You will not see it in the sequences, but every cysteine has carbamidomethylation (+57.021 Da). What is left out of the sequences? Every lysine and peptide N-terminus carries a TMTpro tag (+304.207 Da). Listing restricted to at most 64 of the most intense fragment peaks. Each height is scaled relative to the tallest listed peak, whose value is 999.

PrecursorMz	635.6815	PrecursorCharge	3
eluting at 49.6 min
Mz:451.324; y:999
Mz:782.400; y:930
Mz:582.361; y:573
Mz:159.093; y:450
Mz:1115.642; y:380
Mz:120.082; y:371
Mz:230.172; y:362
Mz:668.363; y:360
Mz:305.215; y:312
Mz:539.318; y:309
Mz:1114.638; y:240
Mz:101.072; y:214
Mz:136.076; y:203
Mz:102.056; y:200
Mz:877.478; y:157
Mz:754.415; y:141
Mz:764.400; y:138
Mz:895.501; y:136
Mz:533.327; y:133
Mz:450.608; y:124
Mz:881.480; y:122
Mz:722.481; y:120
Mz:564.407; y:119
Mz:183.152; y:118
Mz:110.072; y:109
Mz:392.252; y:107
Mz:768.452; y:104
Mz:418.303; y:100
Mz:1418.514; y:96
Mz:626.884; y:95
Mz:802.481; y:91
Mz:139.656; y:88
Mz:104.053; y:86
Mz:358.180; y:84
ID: SFENIQNWMK
Estimated confidence: 99%
PTMs: only the fixed ones
Elemental formula: C74[13C]14H135N17[15N]4O23S
Bonds covered: 8 of 9
From protein: Ras-related protein Rab-13 (Rab13, Q9DD03)
Position in protein: 95-104
Organism: Mus musculus
Measured neutral mass: 1904.023 Da
Fragment annotation: 451.324 = y_1, 582.361 = y_2, 768.452 = y_3, 392.252 = b_1, 539.318 = b_2, 668.363 = b_3, 782.400 = b_4, 895.501 = b_5, 764.400 = b_4-H2O, 877.478 = b_5-H2O, 754.415 = a_4, 101.072 = Q immonium, 102.056 = E immonium, 104.053 = M immonium, 120.082 = F immonium, 159.093 = W immonium, 305.215 = tag ion

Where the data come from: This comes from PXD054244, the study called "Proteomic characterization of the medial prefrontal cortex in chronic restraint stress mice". Taxonomy: Mus musculus. The peptides come from proteins digested with trypsin. Spectrometer: Orbitrap Fusion Lumos.